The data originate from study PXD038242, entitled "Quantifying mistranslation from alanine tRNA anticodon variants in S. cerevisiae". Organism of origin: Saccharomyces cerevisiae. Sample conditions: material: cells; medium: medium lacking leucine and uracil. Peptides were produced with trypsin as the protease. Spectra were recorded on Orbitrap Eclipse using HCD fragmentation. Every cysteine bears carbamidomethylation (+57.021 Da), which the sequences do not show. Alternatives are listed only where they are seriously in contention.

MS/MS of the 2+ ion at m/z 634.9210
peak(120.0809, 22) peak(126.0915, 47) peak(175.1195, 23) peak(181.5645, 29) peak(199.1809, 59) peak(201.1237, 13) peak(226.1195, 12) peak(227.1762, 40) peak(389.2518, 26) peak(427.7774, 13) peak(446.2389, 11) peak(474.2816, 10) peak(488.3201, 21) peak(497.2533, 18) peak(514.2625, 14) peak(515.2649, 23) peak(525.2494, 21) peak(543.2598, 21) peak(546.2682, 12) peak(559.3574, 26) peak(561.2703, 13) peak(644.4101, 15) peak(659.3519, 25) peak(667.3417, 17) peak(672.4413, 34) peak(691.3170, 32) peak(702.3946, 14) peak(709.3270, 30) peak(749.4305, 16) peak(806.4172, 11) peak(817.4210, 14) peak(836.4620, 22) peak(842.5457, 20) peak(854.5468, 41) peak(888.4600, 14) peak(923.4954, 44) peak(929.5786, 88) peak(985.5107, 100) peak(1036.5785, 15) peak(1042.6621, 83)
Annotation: 175.1195 is y1; 389.2518 is y3; 559.3574 is y4; 672.4413 is y5; 842.5457 is y6; 929.5786 is y7; 1042.6621 is y8; 227.1762 is b2; 199.1809 is a2; 126.0915 is immonium K(ac)-NH3
Candidate: LIISK[Acetyl]IK[Acetyl]TLR
Match probability: 0.90
Alternatives: none
Modified residues: acetylation on K5 and acetylation on K7
Bonds covered: 7 of 9
Order not fixed by the main ion series: T8-L9